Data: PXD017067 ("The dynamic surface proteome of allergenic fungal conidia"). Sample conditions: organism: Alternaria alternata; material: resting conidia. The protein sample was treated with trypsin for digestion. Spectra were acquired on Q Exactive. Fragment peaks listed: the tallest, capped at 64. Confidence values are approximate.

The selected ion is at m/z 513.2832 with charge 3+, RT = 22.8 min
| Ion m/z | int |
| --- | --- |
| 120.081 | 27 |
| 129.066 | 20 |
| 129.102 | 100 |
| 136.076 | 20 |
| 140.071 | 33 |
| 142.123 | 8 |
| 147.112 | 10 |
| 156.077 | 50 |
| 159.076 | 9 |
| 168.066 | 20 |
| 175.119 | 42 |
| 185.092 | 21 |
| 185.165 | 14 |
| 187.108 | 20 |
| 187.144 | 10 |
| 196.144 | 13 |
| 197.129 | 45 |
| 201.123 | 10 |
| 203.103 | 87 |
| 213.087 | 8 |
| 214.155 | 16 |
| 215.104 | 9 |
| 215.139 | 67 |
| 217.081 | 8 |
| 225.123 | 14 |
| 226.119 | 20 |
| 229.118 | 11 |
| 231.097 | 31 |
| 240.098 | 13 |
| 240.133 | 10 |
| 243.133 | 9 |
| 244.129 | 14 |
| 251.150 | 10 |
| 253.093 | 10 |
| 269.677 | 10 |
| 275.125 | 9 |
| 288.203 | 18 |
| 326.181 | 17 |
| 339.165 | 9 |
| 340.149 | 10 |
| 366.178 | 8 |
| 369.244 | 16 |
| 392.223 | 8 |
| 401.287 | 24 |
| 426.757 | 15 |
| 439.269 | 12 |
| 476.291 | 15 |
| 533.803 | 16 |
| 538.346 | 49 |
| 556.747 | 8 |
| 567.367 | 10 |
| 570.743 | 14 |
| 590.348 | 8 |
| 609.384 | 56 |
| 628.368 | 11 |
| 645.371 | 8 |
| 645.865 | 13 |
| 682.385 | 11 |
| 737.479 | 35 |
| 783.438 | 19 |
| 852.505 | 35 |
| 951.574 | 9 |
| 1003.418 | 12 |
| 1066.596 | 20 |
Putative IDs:
- TEQLDVDKAHLLR [near certain, 99%]
Formula: C66H112N20O22
Calculated monoisotopic mass: 1536.8260 Da
Error: +1.1 ppm
Intensity explained: 39%
Cleavages seen: 11 of 12
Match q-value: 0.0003
Neutral mass: 1536.828 Da
Peak annotations: 175.119: y1, 203.103: a2, 213.087: b2-H2O, 231.097: b2, 269.677: y4^2+, 288.203: y2, 369.244: y6^2+, 401.287: y3, 426.757: y7^2+, 476.291: y8^2+, 533.803: y9^2+, 538.346: y4, 590.348: y10^2+, 609.384: y5, 645.371: y11-H2O^2+, 645.865: y11-NH3^2+, 737.479: y6, 852.505: y7, 951.574: y8, 1066.596: y9